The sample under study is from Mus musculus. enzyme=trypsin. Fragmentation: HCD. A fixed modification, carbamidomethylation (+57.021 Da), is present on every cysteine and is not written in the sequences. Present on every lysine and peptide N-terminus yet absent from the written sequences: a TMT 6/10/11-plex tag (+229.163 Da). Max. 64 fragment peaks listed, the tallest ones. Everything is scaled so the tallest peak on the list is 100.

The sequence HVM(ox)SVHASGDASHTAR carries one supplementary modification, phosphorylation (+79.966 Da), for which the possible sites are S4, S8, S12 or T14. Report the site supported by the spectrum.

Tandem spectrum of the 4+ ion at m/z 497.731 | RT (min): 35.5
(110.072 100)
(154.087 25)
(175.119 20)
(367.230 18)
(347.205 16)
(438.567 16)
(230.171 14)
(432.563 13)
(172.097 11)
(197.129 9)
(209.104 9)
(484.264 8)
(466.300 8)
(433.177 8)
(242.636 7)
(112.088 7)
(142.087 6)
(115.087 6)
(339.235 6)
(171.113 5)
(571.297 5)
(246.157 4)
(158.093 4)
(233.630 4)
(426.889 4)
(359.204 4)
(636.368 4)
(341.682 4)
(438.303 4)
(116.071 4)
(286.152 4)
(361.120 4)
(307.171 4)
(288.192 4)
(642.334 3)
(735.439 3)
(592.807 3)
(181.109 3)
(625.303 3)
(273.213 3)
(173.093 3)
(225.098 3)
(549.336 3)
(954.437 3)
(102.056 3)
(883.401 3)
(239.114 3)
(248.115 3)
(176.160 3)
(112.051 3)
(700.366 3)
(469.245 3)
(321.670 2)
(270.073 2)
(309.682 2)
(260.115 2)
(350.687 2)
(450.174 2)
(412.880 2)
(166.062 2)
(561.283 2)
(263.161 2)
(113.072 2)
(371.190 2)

It sits on S8: HVM(ox)SVHAS(ph)GDASHTAR. S8, not S4, is consistent with b4 2+ at 350.687 and b4 at 700.366. Compatible with y5 2+ at 286.152, y5 at 571.297 and y6 at 642.334: S8. Not compatible: S12. ion(s): y4 2+ at 242.636, y3 at 347.205 and y4 at 484.264 | fits: S8 | does not fit: T14.

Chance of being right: 98%
Labelled peaks: 110.072 H immonium; 112.088 R-NH3 immonium; 158.093 y1-NH3; 173.093 int(TA); 175.119 y1; 181.109 int(HA-CO); 209.104 int(HA); 225.098 int(SH); 230.171 intact tag; 233.630 y4-H2O 2+; 239.114 int(HT); 242.636 y4 2+; 246.157 y2; 286.152 y5 2+; 307.171 b3 2+; 321.670 y6 2+; 339.235 a1; 341.682 b4-H2O 2+; 347.205 y3; 350.687 b4 2+; 367.230 b1; 438.303 a2; 466.300 b2; 484.264 y4; 549.336 b3-CH4SO; 571.297 y5; 625.303 y6-NH3; 636.368 b4-CH4SO; 642.334 y6; 700.366 b4; 735.439 b5-CH4SO; 883.401 y9-H3PO4; 954.437 y10-H3PO4